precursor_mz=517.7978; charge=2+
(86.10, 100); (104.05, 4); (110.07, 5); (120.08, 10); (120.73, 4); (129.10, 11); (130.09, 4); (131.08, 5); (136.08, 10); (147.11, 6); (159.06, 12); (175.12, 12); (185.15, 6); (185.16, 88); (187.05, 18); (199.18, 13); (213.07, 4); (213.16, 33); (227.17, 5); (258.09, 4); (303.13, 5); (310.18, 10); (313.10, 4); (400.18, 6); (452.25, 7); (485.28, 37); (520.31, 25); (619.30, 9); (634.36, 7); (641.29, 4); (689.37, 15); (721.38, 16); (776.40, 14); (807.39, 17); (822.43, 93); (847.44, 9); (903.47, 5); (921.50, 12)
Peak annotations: immonium L/I 86.10 | y1-H2O 129.10 | y1-NH3 130.09 | immonium Y 136.08 | y1 147.11 | a2 185.16 | b2 213.16 | y2 310.18 | TSNP internal 400.18 | y8-H2O²⁺ 452.25 | y4 520.31 | y5 634.36 | y6 721.38 | y7 822.43 | y8 921.50
Assignment: IVTSNPLYK (prob. 99%)
PTMs: none
Chemical formula: C48H79N11O14
Monoisotopic mass: 1033.5808 Da
Error: +0.2 ppm
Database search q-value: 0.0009
Measured neutral mass: 1033.581 Da
Residues the ladder does not order: P6-L7

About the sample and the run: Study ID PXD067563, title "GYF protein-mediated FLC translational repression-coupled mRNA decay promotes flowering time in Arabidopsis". Origin (species): Arabidopsis thaliana. Conditions of this sample: material: seedlings; time: 1 week old; genotype: gyf-1 complemented with pGYF1-GYF1-GFP; treatment: GFP-Trap pull-down; extract: GFP-Trap immunoprecipitate, on-bead digest. Digestion was done with trypsin. Run on Orbitrap Eclipse, fragmented with HCD.